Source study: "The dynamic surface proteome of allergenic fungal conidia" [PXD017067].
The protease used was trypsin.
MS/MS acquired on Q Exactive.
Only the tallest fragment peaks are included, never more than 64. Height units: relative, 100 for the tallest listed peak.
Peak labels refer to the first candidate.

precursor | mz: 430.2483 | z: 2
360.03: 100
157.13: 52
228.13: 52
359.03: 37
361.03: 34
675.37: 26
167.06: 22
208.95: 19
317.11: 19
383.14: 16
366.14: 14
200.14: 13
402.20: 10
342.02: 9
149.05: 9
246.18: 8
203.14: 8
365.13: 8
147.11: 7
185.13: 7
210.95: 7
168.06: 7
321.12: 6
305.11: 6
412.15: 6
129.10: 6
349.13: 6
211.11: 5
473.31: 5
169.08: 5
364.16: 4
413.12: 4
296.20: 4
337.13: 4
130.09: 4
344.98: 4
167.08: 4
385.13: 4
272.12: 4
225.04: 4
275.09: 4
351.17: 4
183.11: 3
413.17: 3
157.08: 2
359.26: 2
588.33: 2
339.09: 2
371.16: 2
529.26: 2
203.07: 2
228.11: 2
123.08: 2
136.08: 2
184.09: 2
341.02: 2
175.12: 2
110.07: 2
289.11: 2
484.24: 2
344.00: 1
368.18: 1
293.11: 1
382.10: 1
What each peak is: 129.10 [y1-H2O], 130.09 [y1-NH3], 147.11 [y1], 157.13 [a2], 185.13 [b2], 246.18 [y2], 359.26 [y3], 473.31 [y4], 588.33 [y5], 675.37 [y6]
Rank 1: AISDNLVK
Confidence: probable
Modifications: none | Calculated monoisotopic mass: 858.4811 Da | Error: +1.1 ppm | Matched intensity: 19% | Measured neutral mass: 858.482 Da